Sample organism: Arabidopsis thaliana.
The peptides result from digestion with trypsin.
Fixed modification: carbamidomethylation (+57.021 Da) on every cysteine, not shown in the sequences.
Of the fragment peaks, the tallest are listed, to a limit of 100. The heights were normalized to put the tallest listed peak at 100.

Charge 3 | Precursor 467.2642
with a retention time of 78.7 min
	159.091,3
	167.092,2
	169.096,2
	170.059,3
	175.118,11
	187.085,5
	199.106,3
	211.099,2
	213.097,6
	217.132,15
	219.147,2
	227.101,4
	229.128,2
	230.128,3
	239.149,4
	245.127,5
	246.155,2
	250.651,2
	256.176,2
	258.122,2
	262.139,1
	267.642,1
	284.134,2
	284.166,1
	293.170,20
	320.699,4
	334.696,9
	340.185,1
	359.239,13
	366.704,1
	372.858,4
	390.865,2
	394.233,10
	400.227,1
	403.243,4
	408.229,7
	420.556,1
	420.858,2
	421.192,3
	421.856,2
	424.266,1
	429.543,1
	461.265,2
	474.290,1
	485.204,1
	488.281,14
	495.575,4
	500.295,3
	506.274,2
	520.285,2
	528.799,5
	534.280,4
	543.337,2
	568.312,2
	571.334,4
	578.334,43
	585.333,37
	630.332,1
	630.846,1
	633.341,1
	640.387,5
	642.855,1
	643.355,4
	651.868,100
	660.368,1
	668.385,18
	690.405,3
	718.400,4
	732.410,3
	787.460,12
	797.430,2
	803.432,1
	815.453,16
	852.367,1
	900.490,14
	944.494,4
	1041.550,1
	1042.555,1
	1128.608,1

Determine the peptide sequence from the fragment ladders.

Precursor: m/z 467.2642; charge: 3+; neutral mass: 1398.771 Da.

y series from the C-terminal end, starting value H2O + H+ (19.018):
y1 175.118: +156.100 = R
y2 246.155: +71.037 = A
y3 359.239: +113.084 = L/I
y4 488.281: +129.042 = E
y5 585.333: +97.052 = P
y7 803.432: +218.099 = a mass that would fit A + F
y8 900.490: +97.058 = P
Mass difference, last y ion to MH+: 499.29 = an open gap

b series, read from the N-terminus, starting from a proton (1.007):
b2 245.127: +244.120 = a mass that would fit F + P, or L/I + M
b4 500.295: +255.168 = a mass that would fit R + V
b6 668.385: +168.090 = a mass that would fit A + P
b7 815.453: +147.068 = F
b9 1041.550: +226.097 = a mass that would fit E + P
Taking water and the last b ion from MH+ leaves 340.22 = an open gap

The complement of y 803.432 lies 71.03 from b 668.385: A

These singly charged ions give only part of the sequence: <244.120><255.168>PAFPELAR. L is written for L/I.

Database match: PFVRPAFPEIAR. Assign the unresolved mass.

The gap of 244.120 is PF, calculated 244.121.
The gap of 255.168 is VR, calculated 255.170.
Peptide mass: 1398.777 Da (calculated).

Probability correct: 0.99
Labelled peaks: 169.10 is PA internal | 175.12 is y1 | 199.11 is PE-CO internal | 217.13 is a2 | 227.10 is PE internal | 229.13 is y2-NH3 | 245.13 is b2 | 246.16 is y2 | 250.65 is b4++ | 256.18 is VR internal | 284.17 is y5-H2O++ | 293.17 is y5++ | 334.70 is b6++ | 340.19 is PEI internal | 359.24 is y3 | 366.70 is y6++ | 403.24 is FVR internal | 408.23 is b7++ | 424.27 is VRPA internal | 461.27 is parent-H2O+++ | 488.28 is y4 | 500.30 is b4 | 520.29 is y9-NH3++ | 528.80 is y9++ | 568.31 is y5-NH3 | 578.33 is y10++ | 585.33 is y5 | 640.39 is a6 | 642.86 is y11-H2O++ | 643.36 is y11-NH3++ | 651.87 is y11++ | 668.39 is b6 | 787.46 is a7 | 803.43 is y7 | 815.45 is b7 | 900.49 is y8 | 1041.55 is b9 | 1042.56 is b9 isotope